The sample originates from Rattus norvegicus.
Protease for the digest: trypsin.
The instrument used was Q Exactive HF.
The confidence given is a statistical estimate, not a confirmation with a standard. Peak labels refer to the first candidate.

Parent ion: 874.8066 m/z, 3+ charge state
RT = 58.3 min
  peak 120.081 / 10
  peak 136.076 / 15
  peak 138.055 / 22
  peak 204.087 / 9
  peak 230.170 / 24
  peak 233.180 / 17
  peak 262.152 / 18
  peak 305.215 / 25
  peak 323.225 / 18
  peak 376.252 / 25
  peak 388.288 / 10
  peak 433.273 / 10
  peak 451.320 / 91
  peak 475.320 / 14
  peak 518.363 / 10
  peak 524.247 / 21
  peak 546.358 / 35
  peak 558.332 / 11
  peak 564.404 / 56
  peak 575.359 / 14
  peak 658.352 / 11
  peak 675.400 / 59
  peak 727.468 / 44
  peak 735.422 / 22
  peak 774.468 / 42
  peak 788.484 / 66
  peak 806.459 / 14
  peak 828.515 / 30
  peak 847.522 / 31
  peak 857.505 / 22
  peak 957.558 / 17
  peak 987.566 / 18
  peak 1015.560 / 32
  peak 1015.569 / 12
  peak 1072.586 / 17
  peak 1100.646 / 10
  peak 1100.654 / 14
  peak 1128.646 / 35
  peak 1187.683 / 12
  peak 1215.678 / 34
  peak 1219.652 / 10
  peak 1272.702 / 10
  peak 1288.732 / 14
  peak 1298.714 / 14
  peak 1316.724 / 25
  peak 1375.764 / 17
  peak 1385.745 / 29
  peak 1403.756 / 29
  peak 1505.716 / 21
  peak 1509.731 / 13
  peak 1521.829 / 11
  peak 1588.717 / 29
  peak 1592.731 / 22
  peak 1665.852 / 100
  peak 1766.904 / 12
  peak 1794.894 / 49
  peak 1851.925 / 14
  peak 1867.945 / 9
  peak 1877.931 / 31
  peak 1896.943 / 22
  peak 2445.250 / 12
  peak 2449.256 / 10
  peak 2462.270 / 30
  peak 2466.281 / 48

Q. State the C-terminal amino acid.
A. It is lysine (K).

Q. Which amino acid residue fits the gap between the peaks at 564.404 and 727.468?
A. gap=163.064; residue=tyrosine (Y); residue mass=163.063

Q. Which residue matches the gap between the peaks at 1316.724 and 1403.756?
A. Here the gap is 87.032, a match for serine (S) with its residue mass of 87.032.

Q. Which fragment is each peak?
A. imm(F) = 120.081, imm(Y) = 136.076, cleaved tag = 305.215, y1 = 451.320, b2-NH3 = 558.332, y2 = 564.404, b2 = 575.359, y3 = 727.468, y4 = 828.515, y5 = 957.558, a6 = 987.566, b6 = 1015.560, y6 = 1072.586, a7 = 1100.646, b7 = 1128.646, a8 = 1187.683, b8 = 1215.678, y7 = 1219.652, a9 = 1288.732, b9-H2O = 1298.714, b9 = 1316.724, a10 = 1375.764, b10-H2O = 1385.745, b10 = 1403.756, b12 = 1665.852, a13 = 1766.904, b13 = 1794.894, b14-H2O = 1877.931

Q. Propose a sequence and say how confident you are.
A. [TMTpro]-RNPNTQLSTSFDETYIK[TMTpro]
How sure: 99%